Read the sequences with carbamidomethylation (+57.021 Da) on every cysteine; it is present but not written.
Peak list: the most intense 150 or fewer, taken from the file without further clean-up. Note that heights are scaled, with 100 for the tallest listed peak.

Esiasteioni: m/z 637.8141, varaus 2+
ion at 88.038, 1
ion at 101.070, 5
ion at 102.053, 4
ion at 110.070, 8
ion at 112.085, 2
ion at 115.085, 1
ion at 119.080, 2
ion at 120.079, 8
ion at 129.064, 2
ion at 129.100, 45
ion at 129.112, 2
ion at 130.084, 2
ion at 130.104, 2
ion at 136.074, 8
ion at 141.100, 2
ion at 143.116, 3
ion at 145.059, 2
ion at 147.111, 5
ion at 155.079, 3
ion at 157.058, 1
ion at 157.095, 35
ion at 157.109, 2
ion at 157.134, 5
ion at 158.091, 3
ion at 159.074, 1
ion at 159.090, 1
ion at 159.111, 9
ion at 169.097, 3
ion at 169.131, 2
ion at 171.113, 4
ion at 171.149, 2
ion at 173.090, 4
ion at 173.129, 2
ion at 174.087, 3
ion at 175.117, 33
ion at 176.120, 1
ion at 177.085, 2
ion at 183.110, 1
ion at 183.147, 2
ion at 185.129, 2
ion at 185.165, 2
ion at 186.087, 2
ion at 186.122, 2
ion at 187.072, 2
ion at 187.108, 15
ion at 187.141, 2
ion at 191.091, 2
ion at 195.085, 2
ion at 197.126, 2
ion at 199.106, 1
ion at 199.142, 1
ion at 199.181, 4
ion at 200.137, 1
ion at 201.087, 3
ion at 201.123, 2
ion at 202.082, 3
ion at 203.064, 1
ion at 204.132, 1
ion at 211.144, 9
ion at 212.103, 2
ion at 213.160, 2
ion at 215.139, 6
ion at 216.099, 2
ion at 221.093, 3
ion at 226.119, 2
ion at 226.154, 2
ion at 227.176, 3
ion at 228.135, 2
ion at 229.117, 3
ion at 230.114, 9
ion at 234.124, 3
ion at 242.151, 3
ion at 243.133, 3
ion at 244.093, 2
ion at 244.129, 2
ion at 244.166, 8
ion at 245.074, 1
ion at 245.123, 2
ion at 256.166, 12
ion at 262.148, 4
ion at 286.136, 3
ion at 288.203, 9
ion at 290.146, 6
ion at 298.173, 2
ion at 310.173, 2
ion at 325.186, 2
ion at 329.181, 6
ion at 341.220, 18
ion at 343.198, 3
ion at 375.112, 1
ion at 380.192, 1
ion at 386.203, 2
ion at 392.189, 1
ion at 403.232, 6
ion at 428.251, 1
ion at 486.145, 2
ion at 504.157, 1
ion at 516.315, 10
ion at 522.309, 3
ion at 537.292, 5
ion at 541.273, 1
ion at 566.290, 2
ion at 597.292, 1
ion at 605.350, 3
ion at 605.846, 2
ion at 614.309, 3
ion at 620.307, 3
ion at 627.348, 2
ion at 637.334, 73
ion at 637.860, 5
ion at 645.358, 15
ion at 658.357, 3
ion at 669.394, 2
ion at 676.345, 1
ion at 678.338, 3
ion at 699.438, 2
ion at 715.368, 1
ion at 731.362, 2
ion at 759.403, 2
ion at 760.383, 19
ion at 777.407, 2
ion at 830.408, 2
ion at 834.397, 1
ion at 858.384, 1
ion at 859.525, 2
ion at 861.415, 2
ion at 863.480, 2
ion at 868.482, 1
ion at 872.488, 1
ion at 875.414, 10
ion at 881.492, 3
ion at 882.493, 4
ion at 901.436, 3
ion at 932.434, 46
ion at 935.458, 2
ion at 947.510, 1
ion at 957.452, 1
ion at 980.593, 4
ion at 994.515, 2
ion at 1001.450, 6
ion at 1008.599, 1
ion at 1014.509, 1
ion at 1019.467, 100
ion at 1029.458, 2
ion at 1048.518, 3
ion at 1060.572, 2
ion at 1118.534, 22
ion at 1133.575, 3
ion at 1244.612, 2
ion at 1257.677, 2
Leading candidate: GVVSGDDELLDR
ID confidence: very strong, 99%
Formula: C52H87N15O22 | Calculated monoisotopic mass: 1273.6150 Da | Precursor error: -1.1 ppm | Protein match: Argininosuccinate synthase (argG2, A0ABY3ZE20) | Protein positions: 468-479 | Species: Streptomyces rimosus | Neutral mass: 1273.614 Da | Stretches of unproven order: G1-V2
Peak identities: [(88.038, "Imm-D"), (129.100, "a2"), (130.104, "a2 isotope"), (157.095, "b2"), (157.109, "y1-H2O"), (158.091, "y1-NH3"), (169.097, "int(VS-H2O)"), (175.117, "y1"), (176.120, "y1 isotope"), (187.108, "int(VS)"), (199.181, "int(LL-CO)"), (201.123, "int(LD-CO)"), (215.139, "int(EL-CO)"), (226.119, "int(VSG-H2O)"), (227.176, "int(LL)"), (229.117, "int(LD)"), (243.133, "int(EL)"), (244.129, "int(VSG)"), (256.166, "b3"), (290.146, "y2"), (325.186, "b4-H2O"), (343.198, "b4"), (375.112, "int(SGDD)"), (386.203, "y3-NH3"), (403.232, "y3"), (516.315, "y4"), (627.348, "y5-H2O"), (645.358, "y5"), (760.383, "y6"), (858.384, "y7-NH3"), (875.414, "y7"), (932.434, "y8"), (1001.450, "y9-H2O"), (1019.467, "y9"), (1118.534, "y10")]

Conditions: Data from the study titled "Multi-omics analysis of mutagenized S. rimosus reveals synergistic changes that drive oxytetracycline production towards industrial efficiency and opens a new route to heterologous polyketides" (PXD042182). The sample material stems from Streptomyces rimosus subsp. rimosus. Sample conditions: material: cells. The protein sample was treated with trypsin for digestion. MS instrument: Q Exactive HF. Fragments with a clear isotope pattern were recalculated as singly charged ions.